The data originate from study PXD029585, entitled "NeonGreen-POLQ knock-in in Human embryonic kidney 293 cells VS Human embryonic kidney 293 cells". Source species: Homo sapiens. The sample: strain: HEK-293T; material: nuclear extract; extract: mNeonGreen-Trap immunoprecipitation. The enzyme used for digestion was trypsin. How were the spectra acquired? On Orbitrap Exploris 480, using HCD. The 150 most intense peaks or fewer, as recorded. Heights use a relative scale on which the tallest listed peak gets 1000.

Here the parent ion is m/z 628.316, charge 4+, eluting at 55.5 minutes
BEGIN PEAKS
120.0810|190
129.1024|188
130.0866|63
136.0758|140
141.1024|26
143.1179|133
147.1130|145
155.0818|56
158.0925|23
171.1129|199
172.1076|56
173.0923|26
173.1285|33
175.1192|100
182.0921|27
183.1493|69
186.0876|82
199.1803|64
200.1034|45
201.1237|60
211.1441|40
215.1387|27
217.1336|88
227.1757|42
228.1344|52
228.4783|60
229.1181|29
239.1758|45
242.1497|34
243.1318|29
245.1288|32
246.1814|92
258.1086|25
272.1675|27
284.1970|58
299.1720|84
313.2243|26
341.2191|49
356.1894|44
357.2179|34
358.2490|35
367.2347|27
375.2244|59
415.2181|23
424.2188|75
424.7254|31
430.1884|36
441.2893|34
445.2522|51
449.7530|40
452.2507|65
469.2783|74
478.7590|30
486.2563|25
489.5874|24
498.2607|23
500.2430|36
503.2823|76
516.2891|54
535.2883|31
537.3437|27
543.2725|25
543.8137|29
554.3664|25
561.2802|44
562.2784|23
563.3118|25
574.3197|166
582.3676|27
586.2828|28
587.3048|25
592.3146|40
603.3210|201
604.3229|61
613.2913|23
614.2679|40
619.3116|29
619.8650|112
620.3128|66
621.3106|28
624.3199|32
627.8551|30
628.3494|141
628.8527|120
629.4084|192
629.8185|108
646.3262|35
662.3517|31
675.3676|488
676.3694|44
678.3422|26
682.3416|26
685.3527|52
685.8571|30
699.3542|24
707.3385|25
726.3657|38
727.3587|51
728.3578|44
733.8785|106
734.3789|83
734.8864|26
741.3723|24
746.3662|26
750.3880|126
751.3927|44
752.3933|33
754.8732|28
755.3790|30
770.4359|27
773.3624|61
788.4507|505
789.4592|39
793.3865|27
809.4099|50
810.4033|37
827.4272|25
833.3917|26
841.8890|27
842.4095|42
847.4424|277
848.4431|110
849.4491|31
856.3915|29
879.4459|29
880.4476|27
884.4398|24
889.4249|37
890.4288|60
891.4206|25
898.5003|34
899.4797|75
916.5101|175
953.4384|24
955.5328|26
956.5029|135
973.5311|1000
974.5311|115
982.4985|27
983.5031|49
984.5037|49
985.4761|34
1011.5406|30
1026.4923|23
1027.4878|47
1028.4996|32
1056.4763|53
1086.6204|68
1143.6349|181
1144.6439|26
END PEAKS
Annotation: 175.1192 is y1+; 445.2522 is y5+; 516.2891 is y6+; 603.3210 is y7+; 750.3880 is y8+; 847.4424 is y9+; 685.3527 is y14++; 733.8785 is y15++; 489.5874 is y15+++; 200.1034 is b2+; 727.3587 is b20+++; 158.0925 is y1-NH3+; 415.2181 is y9-H2O++; 182.0921 is b2-H2O+; 613.2913 is b5-H2O+; 614.2679 is b5-NH3+; 726.3657 is b6-H2O+; 1026.4923 is b8-H2O+; 1027.4878 is b8-NH3+; 619.3116 is b10-NH3++; 754.8732 is b13-H2O++; 172.1076 is a2+; 186.0876 is AGG internal; 561.2802 is FHLY internal; 620.3128 is PLGSQH internal; 120.0810 is immonium F; 136.0758 is immonium Y; 562.2784 is FHLY internal isotope; 604.3229 is y7+ isotope; 621.3106 is PLGSQH internal isotope; 685.8571 is y14++ isotope; 734.3789 is y15++ isotope; 734.8864 is y15++ 2nd isotope; 751.3927 is y8+ isotope; 752.3933 is y8+ 2nd isotope; 755.3790 is b13-H2O++ isotope; 848.4431 is y9+ isotope; 849.4491 is y9+ 2nd isotope; 1028.4996 is b8-NH3+ isotope
Putative IDs: {"QAFFHLYHPLGSQHPFSAGGVGR": 0.90}
Modifications: none | Explained intensity: 24% | Backbone bonds with an ion: 10 of 22 | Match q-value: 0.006 | Residues whose order the peaks leave open: Q1-A2, F3-H8, L10-H14, V21-G22
Looks chimeric with: LGIGQLTAQEVK/2 at m/z 628.86, with 147.1130 is y1+; 171.1129 is b2+; 246.1814 is y2+; 284.1970 is b3+; 341.2191 is b4+; 375.2244 is y3+; 469.2783 is b5+; 503.2823 is y4+; 574.3197 is y5+; 675.3676 is y6+; 788.4507 is y7+; 916.5101 is y8+; 973.5311 is y9+; 1011.5406 is b10+; 1086.6204 is y10+; 1143.6349 is y11+